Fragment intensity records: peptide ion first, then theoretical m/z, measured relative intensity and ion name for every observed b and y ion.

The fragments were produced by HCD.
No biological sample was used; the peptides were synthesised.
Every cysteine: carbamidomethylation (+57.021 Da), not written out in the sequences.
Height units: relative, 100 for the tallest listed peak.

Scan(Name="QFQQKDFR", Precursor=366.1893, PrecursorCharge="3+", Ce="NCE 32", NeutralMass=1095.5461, m_z=[322.19,437.21,175.12,565.31,693.37,276.13,283.16,404.19], intensity=[100,35,17,10,5,4,3,1], assignment=["y2","y3","y1","y4","y5","b2","y4^2+","b3"])

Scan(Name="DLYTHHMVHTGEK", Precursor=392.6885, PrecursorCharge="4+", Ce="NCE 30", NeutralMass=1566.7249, m_z=[469.73,434.22,392.86,447.21,538.26,571.28,147.11,801.39,359.17,286.15,333.18,938.45,588.78,670.35,229.12,384.18,401.20,167.09,276.16,313.49], intensity=[100,78,65,62,62,55,48,45,42,38,36,36,34,23,22,15,15,4,3,3], assignment=["y8^2+","y4","y10^3+","y11^3+","y9^2+","y5","y1","y7","y9^3+","y5^2+","y3","y8","y10^2+","y6","b2","b6^2+","y7^2+","y3^2+","y2","y8^3+"])

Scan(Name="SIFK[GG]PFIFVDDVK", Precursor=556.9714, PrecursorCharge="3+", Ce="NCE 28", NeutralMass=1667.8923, m_z=[722.37,1079.58,201.12,734.90,575.30,835.46,476.24,834.45,661.36,246.18,947.53,361.69,540.29,147.11,590.33,982.52,348.19,474.27], intensity=[100,100,62,53,41,32,31,23,20,14,14,13,13,10,8,8,6,4], assignment=["y6","y9","b2","y11^2+","y5","y7","y4","b6","y10^2+","y2","b7","y6^2+","y9^2+","y1","b4","y8","b3","b7^2+"])

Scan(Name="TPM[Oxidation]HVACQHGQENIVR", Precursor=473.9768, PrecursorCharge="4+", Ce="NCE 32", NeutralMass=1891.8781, m_z=[656.31,274.19,815.44,774.38,597.95,705.85,175.12,620.80,387.27,501.31,630.36,516.59,483.20,476.75,952.50,565.60,758.42,1311.62,568.24,199.11,242.10,421.85,632.27,1080.55], intensity=[100,99,81,79,77,61,57,49,46,45,45,42,40,30,28,24,17,14,9,8,8,7,7,7], assignment=["y11^2+","y2","y7","y13^2+","y15^3+","y12^2+","y1","y10^2+","y3","y4","y5","y13^3+","b4","y8^2+","y8","y14^3+","y6","y11","b10^2+","b2","b4^2+","b11^3+","b11^2+","y9"])

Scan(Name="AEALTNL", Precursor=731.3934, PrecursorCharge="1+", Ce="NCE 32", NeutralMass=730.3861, m_z=[272.12,201.09,246.14,385.21,347.19,486.26], intensity=[100,45,17,13,12,10], assignment=["b3","b2","y2","b4","y3","b5"])

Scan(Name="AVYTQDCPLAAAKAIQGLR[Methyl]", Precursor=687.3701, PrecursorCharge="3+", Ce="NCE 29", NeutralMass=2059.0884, m_z=[863.97,945.50,813.44,749.41,691.90,611.89,171.11,941.59,671.42,1222.76,936.49,334.18,870.55,1012.63,799.51,435.22,487.30,506.82,600.38,189.13,359.24,471.30,435.78,563.36], intensity=[100,72,59,56,40,28,17,12,11,11,10,8,8,7,5,4,4,4,4,3,3,3,1,1], assignment=["y16^2+","y17^2+","y15^2+","y14^2+","y13^2+","y12^2+","b2","y9","y6","y12","b18^2+","b3","y8","y10","y7","b4","y4","y10^2+","y5","y1","y3","y9^2+","y8^2+","y11^2+"])

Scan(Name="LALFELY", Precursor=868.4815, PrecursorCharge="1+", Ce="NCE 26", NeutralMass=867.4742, m_z=[574.32,298.21,687.41,445.28,295.17,185.13,571.28], intensity=[100,53,35,20,17,16,11], assignment=["b5","b3","b6","b4","y2","b2","y4"])

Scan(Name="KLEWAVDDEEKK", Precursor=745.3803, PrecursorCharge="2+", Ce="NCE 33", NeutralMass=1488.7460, m_z=[275.21,933.45,1119.53,371.23,1248.57,147.11,648.32,763.35,862.42,242.19,533.29,404.25,628.35,557.31,727.41,1215.55,1361.66,842.44,957.47,681.33,1086.51,624.79,1343.65], intensity=[100,86,71,67,62,57,57,57,57,48,48,33,29,24,24,24,24,19,19,14,14,10,5], assignment=["y2","y8","y9","b3","y10","y1","y5","y6","y7","b2","y4","y3","b5","b4","b6","b10","y11","b7","b8","y11^2+","b9","y10^2+","b11"])

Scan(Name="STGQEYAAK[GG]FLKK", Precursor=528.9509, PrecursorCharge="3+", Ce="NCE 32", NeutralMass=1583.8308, m_z=[698.88,919.57,189.09,606.34,848.54,1082.64,541.82,147.11,535.36,1211.68,777.50,275.21,670.37,749.41,460.29,388.29,424.77,389.25,374.17], intensity=[100,42,35,33,32,24,23,21,20,20,19,16,16,12,10,9,7,4,2], assignment=["y11^2+","y7","b2","y9^2+","y6","y8","y8^2+","y1","y4","y9","y5","y2","y10^2+","y12^2+","y7^2+","y3","y6^2+","y5^2+","b4"])

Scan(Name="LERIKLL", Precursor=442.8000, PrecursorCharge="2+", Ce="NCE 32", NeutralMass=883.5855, m_z=[640.41,377.25,771.51,132.10,399.24,753.50,245.19,386.26,320.71,512.32,642.47,243.13,373.28,321.74], intensity=[100,78,32,26,20,20,19,16,12,11,9,6,3,2], assignment=["b5","b6^2+","y6","y1","b3","b6","y2","y6^2+","b5^2+","b4","y5","b2","y3","y5^2+"])